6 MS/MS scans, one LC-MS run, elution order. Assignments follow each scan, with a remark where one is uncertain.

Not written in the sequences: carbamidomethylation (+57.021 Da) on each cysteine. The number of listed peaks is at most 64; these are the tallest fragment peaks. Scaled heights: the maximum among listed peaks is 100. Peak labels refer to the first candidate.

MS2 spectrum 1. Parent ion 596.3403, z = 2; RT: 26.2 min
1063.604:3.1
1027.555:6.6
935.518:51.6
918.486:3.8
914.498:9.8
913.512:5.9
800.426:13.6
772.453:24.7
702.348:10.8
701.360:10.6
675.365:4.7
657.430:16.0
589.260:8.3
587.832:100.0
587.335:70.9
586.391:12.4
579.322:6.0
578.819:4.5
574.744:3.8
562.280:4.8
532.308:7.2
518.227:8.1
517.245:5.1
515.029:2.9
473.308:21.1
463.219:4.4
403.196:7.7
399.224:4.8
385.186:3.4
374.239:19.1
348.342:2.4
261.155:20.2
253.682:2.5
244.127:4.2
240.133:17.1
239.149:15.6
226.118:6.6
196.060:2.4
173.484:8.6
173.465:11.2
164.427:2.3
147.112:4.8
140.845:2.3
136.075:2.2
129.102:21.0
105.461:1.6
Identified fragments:
  129.102 y1-H2O
  136.075 imm(Y)
  147.112 y1
  239.149 b2-H2O
  240.133 b2-NH3
  244.127 y2-NH3
  261.155 y2
  374.239 y3
  399.224 internal-DAIV
  403.196 b3-NH3
  463.219 internal-YDAI
  473.308 y4
  517.245 b4-H2O
  518.227 b4-NH3
  532.308 y9++
  586.391 y5
  587.335 precursor-H2O++
  587.832 precursor-NH3++
  589.260 b5-NH3
  657.430 y6
  701.360 b6-H2O
  702.348 b6-NH3
  772.453 y7
  800.426 b7-H2O
  913.512 b8-H2O
  914.498 b8-NH3
  918.486 y8-NH3
  935.518 y8
  1027.555 b9-H2O
  1063.604 y9
Candidates, best first: {"QKYDAIVLNK": "confident, 99%"}
Chemical formula: C54H90N14O16 | Theoretical neutral mass: 1190.6659 Da | Intensity explained: 88% | Precursor neutral mass: 1190.666 Da | Residues the ladder does not order: none

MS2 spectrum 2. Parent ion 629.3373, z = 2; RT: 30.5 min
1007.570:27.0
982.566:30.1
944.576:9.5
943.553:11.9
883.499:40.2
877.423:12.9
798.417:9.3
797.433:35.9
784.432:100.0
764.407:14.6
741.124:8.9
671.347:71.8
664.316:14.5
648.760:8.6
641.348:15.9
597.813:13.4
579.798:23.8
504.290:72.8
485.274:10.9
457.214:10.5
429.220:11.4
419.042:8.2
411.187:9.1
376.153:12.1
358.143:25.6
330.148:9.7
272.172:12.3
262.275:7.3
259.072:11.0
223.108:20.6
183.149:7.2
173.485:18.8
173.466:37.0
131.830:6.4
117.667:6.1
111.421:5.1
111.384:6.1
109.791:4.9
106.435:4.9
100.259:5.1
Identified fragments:
  223.108 a2
  330.148 b3-H2O
  504.290 y4
  641.348 y5
  797.433 y7
  1007.570 y9
Candidates, best first: {"SYPLGVHM(+15.99)LPK": "fairly confident, 85%"}
Chemical formula: C58H92N14O15S | Theoretical neutral mass: 1256.6587 Da | Intensity explained: 24% | Source protein: Adenosylhomocysteinase (sah1, B6K4J5) | Residues: 379-389 | Precursor neutral mass: 1256.660 Da | Residues the ladder does not order: S1-Y2, P3-L4, G5-V6, M8-K11

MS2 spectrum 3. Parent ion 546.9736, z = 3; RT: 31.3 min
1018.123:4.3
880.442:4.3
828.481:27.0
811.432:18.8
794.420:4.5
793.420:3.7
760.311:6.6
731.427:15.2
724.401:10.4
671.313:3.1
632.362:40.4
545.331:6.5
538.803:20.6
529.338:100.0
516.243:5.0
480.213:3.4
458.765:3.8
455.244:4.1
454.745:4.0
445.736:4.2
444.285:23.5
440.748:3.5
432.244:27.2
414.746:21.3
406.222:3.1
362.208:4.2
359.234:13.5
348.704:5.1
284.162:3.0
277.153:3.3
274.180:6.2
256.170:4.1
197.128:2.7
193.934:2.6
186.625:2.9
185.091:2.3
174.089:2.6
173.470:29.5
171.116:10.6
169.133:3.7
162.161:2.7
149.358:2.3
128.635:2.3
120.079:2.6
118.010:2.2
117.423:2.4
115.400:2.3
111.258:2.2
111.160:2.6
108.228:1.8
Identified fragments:
  185.091 b2
  284.162 internal-SPV
  406.222 b8++
  414.746 y8++
  432.244 y4
  445.736 b9-H2O++
  454.745 b9++
  455.244 b9++ iso1
  545.331 y5
  632.362 y6
  724.401 b7
  731.427 y7
  793.420 b8-H2O
  794.420 b8-NH3
  811.432 b8
  828.481 y8
Candidates, best first: {"SPNKPSLSPVSIPTSK": "fairly confident, 90%"}
Chemical formula: C72H123N19O24 | Theoretical neutral mass: 1637.8988 Da | Intensity explained: 40% | Source protein: Uncharacterized protein (SJAG_04962, B6K882) | Residues: 151-166 | Precursor neutral mass: 1637.899 Da | Residues the ladder does not order: S1-P2, N3-L7, P13-K16

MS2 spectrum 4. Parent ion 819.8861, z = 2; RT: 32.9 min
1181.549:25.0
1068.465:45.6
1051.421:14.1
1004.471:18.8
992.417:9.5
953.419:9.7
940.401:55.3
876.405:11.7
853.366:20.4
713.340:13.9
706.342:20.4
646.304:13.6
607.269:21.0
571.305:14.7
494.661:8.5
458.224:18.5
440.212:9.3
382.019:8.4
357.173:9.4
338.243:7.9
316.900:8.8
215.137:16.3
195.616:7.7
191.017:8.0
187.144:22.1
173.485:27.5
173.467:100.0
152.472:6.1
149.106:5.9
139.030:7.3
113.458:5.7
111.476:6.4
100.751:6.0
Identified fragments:
  187.144 a2
  215.137 b2
  440.212 b4-H2O
  458.224 b4
  571.305 b5
  607.269 y5
  646.304 y11-H2O++
  706.342 y6
  853.366 y7
  876.405 y8-CH4SO
  940.401 y8
  1004.471 y9-CH4SO
  1051.421 y9-NH3
  1068.465 y9
  1181.549 y10
Candidates, best first: {"TIDQLQSM(+15.99)VDESTR": "confident, 99%"}
Chemical formula: C65H111N19O28S | Theoretical neutral mass: 1637.7567 Da | Intensity explained: 56% | Source protein: Delta-1-pyrroline-5-carboxylate reductase (pro3, B6JXI1) | Residues: 115-128 | Precursor neutral mass: 1637.758 Da | Residues the ladder does not order: T1-I2, D3-Q4, D10-R14

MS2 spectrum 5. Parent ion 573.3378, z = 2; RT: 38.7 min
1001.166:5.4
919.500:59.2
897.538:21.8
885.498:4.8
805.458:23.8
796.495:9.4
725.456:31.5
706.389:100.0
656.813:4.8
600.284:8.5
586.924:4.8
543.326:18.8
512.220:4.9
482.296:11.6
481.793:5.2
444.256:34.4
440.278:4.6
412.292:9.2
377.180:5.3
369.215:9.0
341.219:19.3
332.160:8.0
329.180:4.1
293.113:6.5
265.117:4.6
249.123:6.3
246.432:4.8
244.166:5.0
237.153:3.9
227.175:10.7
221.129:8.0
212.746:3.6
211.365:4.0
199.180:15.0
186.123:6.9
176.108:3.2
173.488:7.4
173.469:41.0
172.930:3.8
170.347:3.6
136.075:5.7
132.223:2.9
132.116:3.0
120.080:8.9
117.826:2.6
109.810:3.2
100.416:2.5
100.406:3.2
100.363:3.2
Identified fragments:
  136.075 imm(Y)
  199.180 a2
  227.175 b2
  341.219 b3
  369.215 internal-VPAT
  377.180 internal-NVY
  444.256 y4
  543.326 y5
  706.389 y6
  805.458 y7
  919.500 y8
Candidates, best first: {"LLNVYVPATR": "confident, 99%"}
Chemical formula: C53H88N14O14 | Theoretical neutral mass: 1144.6604 Da | Intensity explained: 52% | Source protein: Phenylalanine--tRNA ligase beta subunit (frs1, B6K1U5) | Residues: 335-344 | Precursor neutral mass: 1144.661 Da | Residues the ladder does not order: P7-R10

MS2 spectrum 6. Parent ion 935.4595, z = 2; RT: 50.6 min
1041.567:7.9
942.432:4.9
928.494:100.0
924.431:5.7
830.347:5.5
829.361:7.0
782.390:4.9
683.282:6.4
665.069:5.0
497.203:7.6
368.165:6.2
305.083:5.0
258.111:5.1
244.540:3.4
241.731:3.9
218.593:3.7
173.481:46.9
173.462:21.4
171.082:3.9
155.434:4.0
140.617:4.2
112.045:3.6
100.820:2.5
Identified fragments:
  258.111 b2
  368.165 b3-H2O
  497.203 b4-H2O
  683.282 b5-H2O
  829.361 b6
  924.431 b7-H2O
  928.494 y8
  942.432 b7
  1041.567 y9
Candidates, best first: {"EQQEWQIPPSISNWK": "tentative, 60%"}
Precursor neutral mass: 1868.904 Da

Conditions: Organism(s): Schizosaccharomyces japonicus. The study asks which proteins stably or transiently associate with the nuclear poly(A)-binding protein Pab2 in fission yeast Schizosaccharomyces japonicus, as part of work on Pab2's role in centromeric heterochromatin. Biotinylated proteins from a strain expressing Pab2-TurboID were compared with those from the untagged parental strain. Experimental condition: material: vegetative cells; genotype: Pab2-TurboID fusion; treatment: bait: Pab2-TurboID proximity labeling; extract: streptavidin enrichment of biotinylated proteins. Protease: trypsin. Instrument and fragmentation method: Orbitrap Fusion, HCD.